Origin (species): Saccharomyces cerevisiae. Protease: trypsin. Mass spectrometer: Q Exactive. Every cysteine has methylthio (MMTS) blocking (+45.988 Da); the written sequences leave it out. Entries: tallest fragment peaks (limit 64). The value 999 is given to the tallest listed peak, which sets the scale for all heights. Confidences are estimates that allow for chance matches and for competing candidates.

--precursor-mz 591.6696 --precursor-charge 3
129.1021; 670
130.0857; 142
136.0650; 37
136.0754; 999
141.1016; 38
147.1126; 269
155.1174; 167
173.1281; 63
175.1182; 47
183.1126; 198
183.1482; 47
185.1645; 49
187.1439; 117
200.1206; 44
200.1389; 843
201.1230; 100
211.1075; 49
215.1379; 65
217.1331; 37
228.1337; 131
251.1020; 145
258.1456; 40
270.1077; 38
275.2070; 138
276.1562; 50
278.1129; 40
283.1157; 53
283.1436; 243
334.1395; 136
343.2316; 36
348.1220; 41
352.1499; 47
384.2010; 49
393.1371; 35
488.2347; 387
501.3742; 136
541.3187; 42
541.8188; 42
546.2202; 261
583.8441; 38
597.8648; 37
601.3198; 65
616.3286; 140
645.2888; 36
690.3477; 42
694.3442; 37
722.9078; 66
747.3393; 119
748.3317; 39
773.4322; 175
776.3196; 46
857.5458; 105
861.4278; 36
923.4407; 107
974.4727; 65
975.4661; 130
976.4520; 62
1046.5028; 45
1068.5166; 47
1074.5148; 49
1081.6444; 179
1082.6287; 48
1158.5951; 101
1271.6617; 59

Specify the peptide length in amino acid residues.
Residues: 15.

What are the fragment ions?
147.1126  y1 +K
275.2070  y2 +K
501.3742  y4 +LL
857.5458  y7 +QID
1081.6444  y9 +SH
541.3187  y9^2
597.8648  y10^2 +L
722.9078  y12^2 +SY
773.4322  y13^2 +T
228.1337  b2 +NL
129.1021  y1-H2O
130.0857  y1-NH3
211.1075  b2-NH3
200.1389  a2
173.1281  LS-CO internal
183.1126  LS-H2O internal
187.1439  LT-CO internal
201.1230  LS internal
215.1379  LT internal
251.1020  SY internal
334.1395  TSY-H2O internal
352.1499  TSY internal
136.0754  imm(Y)
541.8188  y9^2 isotope

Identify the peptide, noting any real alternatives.
NLTSYLSHQIDLLKK - 99%

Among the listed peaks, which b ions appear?
b2.

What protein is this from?
Translation initiation factor eIF2B subunit delta (GCD2, P12754), residues 318 to 332.